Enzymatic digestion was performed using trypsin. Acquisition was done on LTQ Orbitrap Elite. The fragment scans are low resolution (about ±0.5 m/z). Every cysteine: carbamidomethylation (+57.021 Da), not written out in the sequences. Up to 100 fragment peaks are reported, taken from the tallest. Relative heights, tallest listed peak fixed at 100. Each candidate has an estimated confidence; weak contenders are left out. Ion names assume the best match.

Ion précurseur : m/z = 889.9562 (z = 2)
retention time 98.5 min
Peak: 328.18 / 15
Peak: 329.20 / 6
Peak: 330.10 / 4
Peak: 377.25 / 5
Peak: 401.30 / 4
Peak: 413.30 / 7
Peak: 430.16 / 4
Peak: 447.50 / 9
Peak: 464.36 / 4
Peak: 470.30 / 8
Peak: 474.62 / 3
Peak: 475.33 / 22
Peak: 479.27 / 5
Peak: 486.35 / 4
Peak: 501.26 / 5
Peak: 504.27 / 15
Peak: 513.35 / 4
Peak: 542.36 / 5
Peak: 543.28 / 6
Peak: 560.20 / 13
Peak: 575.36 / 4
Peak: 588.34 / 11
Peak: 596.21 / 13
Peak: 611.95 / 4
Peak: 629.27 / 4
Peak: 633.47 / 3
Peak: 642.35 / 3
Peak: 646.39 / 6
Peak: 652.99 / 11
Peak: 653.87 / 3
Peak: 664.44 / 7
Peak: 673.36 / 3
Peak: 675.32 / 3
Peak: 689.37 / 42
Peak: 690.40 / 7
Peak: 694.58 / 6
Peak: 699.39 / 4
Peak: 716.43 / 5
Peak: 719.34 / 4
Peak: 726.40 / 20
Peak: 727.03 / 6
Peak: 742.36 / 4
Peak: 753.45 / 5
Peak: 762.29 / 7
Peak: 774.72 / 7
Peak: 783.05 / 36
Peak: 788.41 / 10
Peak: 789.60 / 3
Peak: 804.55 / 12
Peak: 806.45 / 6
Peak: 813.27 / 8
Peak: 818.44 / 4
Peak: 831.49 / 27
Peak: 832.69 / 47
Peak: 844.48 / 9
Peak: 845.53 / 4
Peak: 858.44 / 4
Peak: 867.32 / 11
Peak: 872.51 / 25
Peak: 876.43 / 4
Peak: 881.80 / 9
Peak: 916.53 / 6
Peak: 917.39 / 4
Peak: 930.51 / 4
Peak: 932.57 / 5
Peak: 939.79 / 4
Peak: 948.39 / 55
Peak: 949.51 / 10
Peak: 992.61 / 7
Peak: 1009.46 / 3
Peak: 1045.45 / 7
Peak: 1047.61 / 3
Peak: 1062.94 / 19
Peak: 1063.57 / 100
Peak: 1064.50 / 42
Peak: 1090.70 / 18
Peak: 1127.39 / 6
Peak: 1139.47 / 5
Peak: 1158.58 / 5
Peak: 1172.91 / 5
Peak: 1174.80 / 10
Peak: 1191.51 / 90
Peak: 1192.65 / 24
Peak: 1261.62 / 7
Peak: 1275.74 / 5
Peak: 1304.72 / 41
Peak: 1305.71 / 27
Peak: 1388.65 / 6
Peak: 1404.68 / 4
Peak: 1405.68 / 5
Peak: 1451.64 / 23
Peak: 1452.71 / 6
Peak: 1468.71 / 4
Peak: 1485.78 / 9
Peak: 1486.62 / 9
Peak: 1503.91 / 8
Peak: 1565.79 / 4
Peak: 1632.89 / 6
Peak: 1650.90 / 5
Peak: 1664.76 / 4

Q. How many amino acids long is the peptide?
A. 15 residues in total.

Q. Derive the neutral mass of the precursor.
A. By the relation M = (m/z − 1.00728) × 2, M is 1777.898 Da.

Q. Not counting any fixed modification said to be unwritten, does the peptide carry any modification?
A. Negative.

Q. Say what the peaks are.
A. 1063.57 y9, 1191.51 y10, 948.39 y8, 832.69 y14++, 1064.50 y9 isotope, 689.37 y6, 1304.72 y11, 783.05 y13++, 831.49 b7, 1305.71 y11 isotope, 1192.65 y10 isotope, 1451.64 y12, 475.33 b4, 726.40 y12++, 1090.70 b9, 504.27 y4, 328.18 b3, 560.20 a5, 596.21 y10++, 588.34 b5, 652.99 y11++, 949.51 y8 isotope, 788.41 y7, 1486.62 b13-NH3, 881.80 p-NH3++, 1485.78 b13-H2O, 1503.91 b13, 1045.45 y9-H2O, 690.40 y6 isotope, 1452.71 y12 isotope, 1632.89 b14, 716.43 b6, 1275.74 b11, 930.51 y8-H2O, 1404.68 b12, 699.39 b6-NH3, 486.35 y4-H2O, 789.60 y7 isotope

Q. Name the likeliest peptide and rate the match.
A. DVLFLKDCVGQEVEK, 0.99